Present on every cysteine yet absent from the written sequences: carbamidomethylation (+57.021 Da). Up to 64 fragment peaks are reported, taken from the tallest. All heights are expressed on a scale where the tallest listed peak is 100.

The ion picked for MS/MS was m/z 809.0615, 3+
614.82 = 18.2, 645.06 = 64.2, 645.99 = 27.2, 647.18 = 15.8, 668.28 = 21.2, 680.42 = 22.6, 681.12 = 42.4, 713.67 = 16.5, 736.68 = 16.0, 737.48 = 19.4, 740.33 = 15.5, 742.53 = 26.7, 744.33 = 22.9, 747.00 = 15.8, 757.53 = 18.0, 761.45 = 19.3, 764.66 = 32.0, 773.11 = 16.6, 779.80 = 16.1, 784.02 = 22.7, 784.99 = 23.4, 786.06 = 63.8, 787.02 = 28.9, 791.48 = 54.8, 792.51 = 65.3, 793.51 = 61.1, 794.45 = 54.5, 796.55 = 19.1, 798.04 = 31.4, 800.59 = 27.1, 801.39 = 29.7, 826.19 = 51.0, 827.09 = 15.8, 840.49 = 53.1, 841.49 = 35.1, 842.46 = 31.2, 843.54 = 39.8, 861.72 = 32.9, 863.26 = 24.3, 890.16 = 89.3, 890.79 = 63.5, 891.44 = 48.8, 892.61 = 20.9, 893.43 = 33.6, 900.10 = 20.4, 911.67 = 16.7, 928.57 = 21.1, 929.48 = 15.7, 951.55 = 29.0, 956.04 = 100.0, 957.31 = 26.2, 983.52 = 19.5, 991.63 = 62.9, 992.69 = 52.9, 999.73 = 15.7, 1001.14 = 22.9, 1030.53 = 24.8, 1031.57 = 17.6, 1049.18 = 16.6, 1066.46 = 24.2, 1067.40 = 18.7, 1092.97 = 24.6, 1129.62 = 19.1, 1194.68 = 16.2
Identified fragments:
- 840.49: y8
- 680.42: y13^2
- 744.33: y14^2
- 826.19: y15^2
- 861.72: y16^2
- 890.16: y17^2
- 1066.46: b10
- 999.73: b19^2
- 841.49: y8 iso1
- 1067.40: b10 iso1
Candidates:
* DSEIAMGAYQPAHTIVSEPPSPK (confidence 0.90)
Calculated mass: 2424.1631 Da
Precursor error: -0.2 ppm
Matched intensity: 18%
Backbone bonds with an ion: 7 of 22
Organism: Ceratopteris richardii
Observed mass: 2424.163 Da
Stretches of unproven order: D1-M6, P11-I15, V16-P19, P20-K23

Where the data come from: Organism: Ceratopteris richardii. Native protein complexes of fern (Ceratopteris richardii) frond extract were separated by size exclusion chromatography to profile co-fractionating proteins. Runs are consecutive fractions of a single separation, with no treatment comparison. Recorded for this sample: run type: fraction series; material: frond extract; extract: native extract, size exclusion chromatography. Digestion: trypsin. The peptides were measured on Orbitrap Fusion. Fragment masses are of low resolution, good to about 0.5 m/z.